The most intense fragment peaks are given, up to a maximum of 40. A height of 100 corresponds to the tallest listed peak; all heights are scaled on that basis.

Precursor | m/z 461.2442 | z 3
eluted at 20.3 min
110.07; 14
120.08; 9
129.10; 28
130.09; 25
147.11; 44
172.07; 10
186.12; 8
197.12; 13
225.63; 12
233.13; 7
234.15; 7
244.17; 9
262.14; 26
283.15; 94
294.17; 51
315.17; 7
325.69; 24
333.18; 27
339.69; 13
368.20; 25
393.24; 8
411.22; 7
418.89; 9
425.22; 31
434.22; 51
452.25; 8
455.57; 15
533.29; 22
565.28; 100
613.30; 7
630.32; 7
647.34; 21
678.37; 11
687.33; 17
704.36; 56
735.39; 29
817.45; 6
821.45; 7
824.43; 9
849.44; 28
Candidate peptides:
  RHVGDLGNVTADK [very high, 99%]
Modified residues: none | Monoisotopic mass: 1380.7110 Da | Mass error: -0.1 ppm | Source protein: Superoxide dismutase [Cu-Zn] (SOD1, P00441) | Residues: 80-92 | Taxon: Homo sapiens | Observed mass: 1380.711 Da | Order not fixed by the main ion series: none
Peak assignments: 110.07 [imm(H)], 129.10 [y1-H2O], 130.09 [y1-NH3], 147.11 [y1], 172.07 [int GN], 197.12 [b3(2+)], 225.63 [b4(2+)], 262.14 [y2], 283.15 [b5(2+)], 294.17 [b2], 315.17 [y3-H2O], 333.18 [y3], 339.69 [b6(2+)], 368.20 [b7(2+)], 393.24 [b3], 425.22 [b8(2+)], 434.22 [y4], 455.57 [p-NH3(3+)], 533.29 [y5], 565.28 [b5], 613.30 [y12(2+)], 630.32 [y6-NH3], 647.34 [y6], 678.37 [b6], 687.33 [y7-NH3], 704.36 [y7], 735.39 [b7], 817.45 [y8], 849.44 [b8]

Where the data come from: The biological material was derived from Homo sapiens. Note that fragmentation was by HCD.